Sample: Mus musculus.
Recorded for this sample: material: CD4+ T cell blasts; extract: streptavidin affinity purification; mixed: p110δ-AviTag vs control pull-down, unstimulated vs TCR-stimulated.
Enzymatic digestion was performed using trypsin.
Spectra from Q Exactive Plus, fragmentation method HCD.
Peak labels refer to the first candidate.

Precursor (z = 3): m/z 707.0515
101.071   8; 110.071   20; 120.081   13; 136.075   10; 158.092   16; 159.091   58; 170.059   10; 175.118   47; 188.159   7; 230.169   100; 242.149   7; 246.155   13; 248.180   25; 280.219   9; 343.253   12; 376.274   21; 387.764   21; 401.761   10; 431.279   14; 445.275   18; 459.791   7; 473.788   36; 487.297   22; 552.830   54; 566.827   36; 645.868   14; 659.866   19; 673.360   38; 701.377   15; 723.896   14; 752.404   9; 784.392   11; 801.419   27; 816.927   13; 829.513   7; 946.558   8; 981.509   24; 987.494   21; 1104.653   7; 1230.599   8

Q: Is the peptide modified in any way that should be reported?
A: Yes, list a TMT 6/10/11-plex tag on the N-terminus and a TMT 6/10/11-plex tag on K1.

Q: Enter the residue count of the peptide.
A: The peptide is 14 residues long.

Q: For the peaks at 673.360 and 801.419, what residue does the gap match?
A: The difference is 128.059, which corresponds to glutamine (Q), residue mass 128.059.

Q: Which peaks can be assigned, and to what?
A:
cleaved tag 230.17
imm(W) 159.09
y1 175.12
y6 673.36
b5 2+ 473.79
b6 2+ 566.83
y7 801.42
y4 487.30
y8 987.49
b7 2+ 659.87
b4 2+ 445.28
y1-NH3 158.09
precursor-NH3 3+ 701.38
b8 2+ 723.90
b10 2+ 816.93
y2 246.16
y7-NH3 784.39
b3 2+ 401.76
b9 2+ 752.40
imm(Q) 101.07
y10 1230.60
internal LQ 242.15

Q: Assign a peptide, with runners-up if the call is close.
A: [TMT6plex]-K[TMT6plex]NTSGWWQGELQAR (high)

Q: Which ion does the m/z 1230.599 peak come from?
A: Assignment for m/z 1230.599: y10, i.e. the last 10 residues (GWWQGELQAR), charge 1+.

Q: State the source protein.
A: Intersectin-2 (Itsn2, Q9Z0R6), residues 1046 to 1059; the same sequence is also encoded elsewhere (other genes: 1).

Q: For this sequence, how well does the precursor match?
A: That is an error of -2.3 ppm, since the calculated m/z is 707.0531.

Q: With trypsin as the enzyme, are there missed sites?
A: 1 altogether: after K1.